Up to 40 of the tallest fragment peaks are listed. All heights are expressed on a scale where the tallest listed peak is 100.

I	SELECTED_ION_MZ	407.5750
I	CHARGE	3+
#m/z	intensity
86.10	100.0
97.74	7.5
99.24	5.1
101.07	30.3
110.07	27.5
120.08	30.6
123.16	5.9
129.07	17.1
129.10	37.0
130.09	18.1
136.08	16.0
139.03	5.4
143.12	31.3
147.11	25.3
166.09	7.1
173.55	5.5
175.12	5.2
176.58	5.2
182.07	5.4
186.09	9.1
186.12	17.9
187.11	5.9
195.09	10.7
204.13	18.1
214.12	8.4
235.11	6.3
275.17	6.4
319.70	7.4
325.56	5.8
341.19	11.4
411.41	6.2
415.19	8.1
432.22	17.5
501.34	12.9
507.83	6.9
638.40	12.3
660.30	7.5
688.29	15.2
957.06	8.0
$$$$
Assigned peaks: 86.10: immonium L/I, 129.10: y1-H2O+, 101.07: a2+, 110.07: immonium H, 147.11: y1+, 204.13: y2+, 130.09: y1-NH3+, 186.12: y2-H2O+, 129.07: b2+, 501.34: y5+, 638.40: y6+, 186.09: int. GQ, 214.12: int. NV, 319.70: y6++, 275.17: y3+, 187.11: y2-NH3+
Potential peptides:
* AGQNVLHILAGK | 99%
PTMs: none
Chemical formula: C54H93N17O15
Calculated mass: 1219.7037 Da
Bonds covered: 6 of 11
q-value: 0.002
From protein: Ankyrin (Fjoh_4067, A5FCJ6)
Organism: Flavobacterium johnsoniae
Neutral mass: 1219.703 Da

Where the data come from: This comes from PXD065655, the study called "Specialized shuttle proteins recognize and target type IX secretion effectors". The sample under study is from Flavobacterium johnsoniae. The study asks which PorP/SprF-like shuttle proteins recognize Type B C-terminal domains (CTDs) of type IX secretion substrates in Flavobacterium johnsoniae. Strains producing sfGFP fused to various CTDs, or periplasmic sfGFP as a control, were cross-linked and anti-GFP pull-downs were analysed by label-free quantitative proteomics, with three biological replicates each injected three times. Conditions of this sample: strain: CJ1827 (streptomycin-resistant derivative of ATCC 17061); material: cell lysate; medium: Casitone Yeast Extract (CYE); extract: anti-GFP co-immunoprecipitation after DSSO cross-linking. enzyme=trypsin. Recorded on Q Exactive Plus. These are deconvoluted peaks, so an ion of higher charge, the precursor included, can appear at its 1+ m/z.